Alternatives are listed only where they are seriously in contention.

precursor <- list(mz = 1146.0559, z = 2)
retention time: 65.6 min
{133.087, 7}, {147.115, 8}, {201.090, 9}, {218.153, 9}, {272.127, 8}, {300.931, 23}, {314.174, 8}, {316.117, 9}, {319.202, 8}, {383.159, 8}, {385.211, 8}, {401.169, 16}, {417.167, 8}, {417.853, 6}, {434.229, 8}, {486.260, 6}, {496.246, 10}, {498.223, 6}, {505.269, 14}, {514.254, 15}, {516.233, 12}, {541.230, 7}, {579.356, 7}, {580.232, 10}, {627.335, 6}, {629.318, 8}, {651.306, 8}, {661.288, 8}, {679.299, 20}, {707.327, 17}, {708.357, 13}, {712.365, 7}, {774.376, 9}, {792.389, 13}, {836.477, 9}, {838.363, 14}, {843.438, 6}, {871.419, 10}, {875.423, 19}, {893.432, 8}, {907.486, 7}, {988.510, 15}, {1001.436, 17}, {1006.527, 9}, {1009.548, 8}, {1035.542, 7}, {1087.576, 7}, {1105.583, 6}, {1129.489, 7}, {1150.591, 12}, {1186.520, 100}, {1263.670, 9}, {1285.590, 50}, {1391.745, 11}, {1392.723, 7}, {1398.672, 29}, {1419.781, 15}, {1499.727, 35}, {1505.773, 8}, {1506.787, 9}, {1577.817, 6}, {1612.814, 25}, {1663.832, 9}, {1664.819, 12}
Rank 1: YTGEEVLTLVGQYMSDADTAK (confidence 0.99)
Modified residues: none
Chemical formula: C99H155N23O37S
Theoretical neutral mass: 2290.0675 Da
Precursor mass error: +13.0 ppm
Cleavages seen: 15 of 20
Neutral mass: 2290.097 Da
Peaks accounted for: {"y1": 147.12, "y2": 218.15, "int. GEE": 316.12, "y3": 319.20, "int. TGEE": 417.17, "y4": 434.23, "y5": 505.27, "b5": 580.23, "a6": 651.31, "b6-H2O": 661.29, "b6": 679.30, "y7": 707.33, "b7-H2O": 774.38, "b7": 792.39, "y8": 838.36, "b8-H2O": 875.42, "b8": 893.43, "b9-H2O": 988.51, "y9": 1001.44, "b9": 1006.53, "b10-H2O": 1087.58, "b10": 1105.58, "y10": 1129.49, "y11": 1186.52, "y12": 1285.59, "y13": 1398.67, "y14": 1499.73, "y15": 1612.81}
Looks chimeric with: EAAEILSANGAIDQAAADTFIAK (2+, m/z 1145.59): b2 201.09, b3 272.13, b4 401.17, b5 514.25, y5 579.36, y11 1150.59, y12 1263.67, y15 1505.77

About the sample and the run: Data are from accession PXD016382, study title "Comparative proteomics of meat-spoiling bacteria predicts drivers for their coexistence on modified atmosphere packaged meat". Sample conditions: material: bacterial cells; medium: meat simulation medium; time: exponential growth phase. Peptides were produced with trypsin as the protease. Instrument: Q Exactive HF-X; fragmentation: HCD.